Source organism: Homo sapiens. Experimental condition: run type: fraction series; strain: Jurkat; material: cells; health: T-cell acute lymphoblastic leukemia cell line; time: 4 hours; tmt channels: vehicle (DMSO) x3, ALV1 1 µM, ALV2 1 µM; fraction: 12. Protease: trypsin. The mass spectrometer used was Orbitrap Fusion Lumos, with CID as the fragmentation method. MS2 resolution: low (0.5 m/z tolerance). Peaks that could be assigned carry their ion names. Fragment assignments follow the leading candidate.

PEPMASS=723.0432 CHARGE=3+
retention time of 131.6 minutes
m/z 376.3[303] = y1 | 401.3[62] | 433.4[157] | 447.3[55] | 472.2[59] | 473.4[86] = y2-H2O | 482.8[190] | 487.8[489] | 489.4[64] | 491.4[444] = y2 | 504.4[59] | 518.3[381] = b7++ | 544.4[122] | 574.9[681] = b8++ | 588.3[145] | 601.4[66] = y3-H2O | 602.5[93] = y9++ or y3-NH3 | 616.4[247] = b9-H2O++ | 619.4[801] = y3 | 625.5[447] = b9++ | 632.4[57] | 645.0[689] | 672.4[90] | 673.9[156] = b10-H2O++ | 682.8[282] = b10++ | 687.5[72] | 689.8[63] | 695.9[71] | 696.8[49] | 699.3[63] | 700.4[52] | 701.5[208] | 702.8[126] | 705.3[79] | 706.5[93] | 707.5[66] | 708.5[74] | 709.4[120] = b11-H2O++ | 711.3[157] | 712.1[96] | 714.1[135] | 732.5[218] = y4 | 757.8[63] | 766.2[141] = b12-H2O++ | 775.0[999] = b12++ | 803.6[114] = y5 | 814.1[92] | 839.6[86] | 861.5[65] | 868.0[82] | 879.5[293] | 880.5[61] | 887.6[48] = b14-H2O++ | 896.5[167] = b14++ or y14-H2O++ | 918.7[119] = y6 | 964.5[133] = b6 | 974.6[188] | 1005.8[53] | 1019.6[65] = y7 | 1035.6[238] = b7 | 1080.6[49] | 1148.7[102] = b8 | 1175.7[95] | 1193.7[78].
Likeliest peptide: [+229.1629]-QQEMM[+15.9949]AALTDAIQDK[+229.1629]
ID confidence: 65%
Runners-up: [+229.1629]-QQEM[+15.9949]MAALTDAIQDK[+229.1629] (35%)
Too few site-determining ions to place the modification firmly.
Protein match: Stalled ribosome sensor GCN1 (GCN1, Q92616) | Residues: 1415-1429 | Organism: Homo sapiens